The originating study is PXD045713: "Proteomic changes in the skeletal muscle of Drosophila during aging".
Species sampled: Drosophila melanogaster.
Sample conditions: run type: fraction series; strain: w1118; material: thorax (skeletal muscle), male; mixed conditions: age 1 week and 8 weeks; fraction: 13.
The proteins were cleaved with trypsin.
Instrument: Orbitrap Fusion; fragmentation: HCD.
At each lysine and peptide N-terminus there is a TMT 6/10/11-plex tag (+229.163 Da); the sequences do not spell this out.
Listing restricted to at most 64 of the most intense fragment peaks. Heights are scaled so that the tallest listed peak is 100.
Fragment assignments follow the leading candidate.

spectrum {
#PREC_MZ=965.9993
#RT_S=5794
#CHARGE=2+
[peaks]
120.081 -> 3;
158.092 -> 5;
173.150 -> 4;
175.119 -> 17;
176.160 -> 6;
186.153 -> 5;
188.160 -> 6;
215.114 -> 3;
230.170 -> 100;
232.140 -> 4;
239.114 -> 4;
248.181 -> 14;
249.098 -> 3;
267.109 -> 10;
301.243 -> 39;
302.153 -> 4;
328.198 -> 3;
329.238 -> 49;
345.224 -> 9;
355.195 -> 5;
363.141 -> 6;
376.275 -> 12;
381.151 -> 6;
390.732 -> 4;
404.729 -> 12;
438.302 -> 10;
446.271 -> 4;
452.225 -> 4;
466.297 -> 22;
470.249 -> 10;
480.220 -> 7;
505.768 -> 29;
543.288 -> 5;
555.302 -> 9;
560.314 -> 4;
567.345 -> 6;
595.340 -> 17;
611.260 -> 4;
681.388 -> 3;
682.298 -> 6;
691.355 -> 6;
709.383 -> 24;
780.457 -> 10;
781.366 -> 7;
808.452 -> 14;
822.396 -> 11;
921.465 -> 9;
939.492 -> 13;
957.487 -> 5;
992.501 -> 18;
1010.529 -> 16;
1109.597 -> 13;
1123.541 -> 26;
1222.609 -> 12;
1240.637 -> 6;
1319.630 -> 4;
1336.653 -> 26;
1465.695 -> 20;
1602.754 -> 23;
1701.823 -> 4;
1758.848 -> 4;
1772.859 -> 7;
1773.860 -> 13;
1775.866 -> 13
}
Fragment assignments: 158.092 (y1-NH3), 175.119 (y1), 215.114 (y2-NH3), 230.170 (whole tag), 232.140 (y2), 239.114 (internal HE-CO), 249.098 (internal HE-H2O), 267.109 (internal HE), 301.243 (a1), 302.153 (internal VMA), 328.198 (y3-NH3), 329.238 (b1), 345.224 (y3), 363.141 (internal HEN-H2O), 381.151 (internal HEN), 438.302 (a2), 446.271 (y4), 452.225 (y8-H2O++), 466.297 (b2), 480.220 (internal HENV), 505.768 (b7++), 543.288 (y5-NH3), 555.302 (b8++), 560.314 (y5), 567.345 (a3), 595.340 (b3), 681.388 (a4), 691.355 (y6), 709.383 (b4), 780.457 (a5), 808.452 (b5), 822.396 (y7), 921.465 (y8), 939.492 (b6), 957.487 (prec-NH3++), 992.501 (y9), 1010.529 (b7), 1109.597 (b8), 1123.541 (y10), 1222.609 (y11), 1240.637 (b9), 1319.630 (y12-NH3), 1336.653 (y12), 1465.695 (y13), 1602.754 (y14)
Best candidate: VHENVMAVMMNTLGR, confident
Chemical formula: C78[13C]4H140N23[15N]O23S3
Calculated monoisotopic mass: 1929.9790 Da
Bond coverage: 14 of 14
Neutral mass: 1929.984 Da
Order not fixed by the main ion series: none